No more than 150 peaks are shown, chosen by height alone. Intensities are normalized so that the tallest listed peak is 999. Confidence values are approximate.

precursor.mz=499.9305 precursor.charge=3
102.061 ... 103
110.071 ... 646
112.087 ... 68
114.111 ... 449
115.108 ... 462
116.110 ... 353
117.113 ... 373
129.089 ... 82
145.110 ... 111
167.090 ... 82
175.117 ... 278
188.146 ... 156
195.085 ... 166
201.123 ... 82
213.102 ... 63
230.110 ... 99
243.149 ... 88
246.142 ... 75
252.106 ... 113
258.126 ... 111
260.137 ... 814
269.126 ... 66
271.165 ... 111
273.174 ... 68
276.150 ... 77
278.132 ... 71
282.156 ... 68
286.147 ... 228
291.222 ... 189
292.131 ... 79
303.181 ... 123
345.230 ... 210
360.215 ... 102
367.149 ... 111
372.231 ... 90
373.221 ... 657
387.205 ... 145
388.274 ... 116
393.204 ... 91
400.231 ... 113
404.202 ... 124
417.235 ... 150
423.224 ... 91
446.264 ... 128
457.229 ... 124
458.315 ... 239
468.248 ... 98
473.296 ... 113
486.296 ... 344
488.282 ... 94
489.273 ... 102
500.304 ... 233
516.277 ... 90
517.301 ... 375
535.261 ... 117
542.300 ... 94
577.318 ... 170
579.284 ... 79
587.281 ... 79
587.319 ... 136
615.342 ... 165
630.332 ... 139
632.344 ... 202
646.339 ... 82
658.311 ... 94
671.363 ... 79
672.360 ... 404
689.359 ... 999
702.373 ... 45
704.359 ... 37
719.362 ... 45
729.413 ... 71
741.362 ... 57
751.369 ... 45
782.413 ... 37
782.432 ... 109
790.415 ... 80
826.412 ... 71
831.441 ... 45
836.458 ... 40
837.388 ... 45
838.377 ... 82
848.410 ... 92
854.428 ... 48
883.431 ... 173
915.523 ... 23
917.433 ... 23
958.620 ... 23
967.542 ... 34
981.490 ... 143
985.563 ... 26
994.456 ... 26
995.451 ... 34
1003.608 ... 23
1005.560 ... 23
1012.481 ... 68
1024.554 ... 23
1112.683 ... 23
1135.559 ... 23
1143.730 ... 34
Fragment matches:
175.12: y(1) +R
303.18: y(2) +Q
517.30: y(4) +LT
632.34: y(5) +D
689.36: y(6) +G
826.41: y(7) +H
883.43: y(8) +G
1012.48: y(9) +E
260.14: b(1) +(itraq4)-D
373.22: b(2) +L
486.30: b(3) +L
615.34: b(4) +E
672.36: b(5) +G
981.49: b(8) +HGD
286.15: y(2)-NH3
387.21: y(3)-NH3
994.46: y(9)-H2O
995.45: y(9)-NH3
345.23: a(2)
458.32: a(3)
167.09: int. GH-CO
195.09: int. GH
252.11: int. GHG
110.07: imm H
112.09: imm R-NH3
145.11: tag ion
114.11: reporter ion
115.11: reporter ion
116.11: reporter ion
117.11: reporter ion
First choice: (itraq4)-DLLEGHGDLTQR [almost certain]
Mass error: -0.6 ppm | Protein: Uncharacterized protein (DN052_09115, A0A2W1K1R0) | Position in protein: 107-118 | Taxon: Acidithiobacillus ferrooxidans | Observed mass: 1496.770 Da | Stretches of unproven order: L9-T10

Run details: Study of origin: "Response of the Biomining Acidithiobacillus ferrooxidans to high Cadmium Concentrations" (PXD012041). This sample is of Acidithiobacillus ferrooxidans ATCC 53993 origin. Experimental condition: strain: ATCC 53993; material: cells; itraq mix: control (114), adapted to 100 mM CdSO4 (115), 60 min shock in 75 mM CdSO4 (116). Digestion of the proteins employed trypsin. Spectrometer: TripleTOF 5600.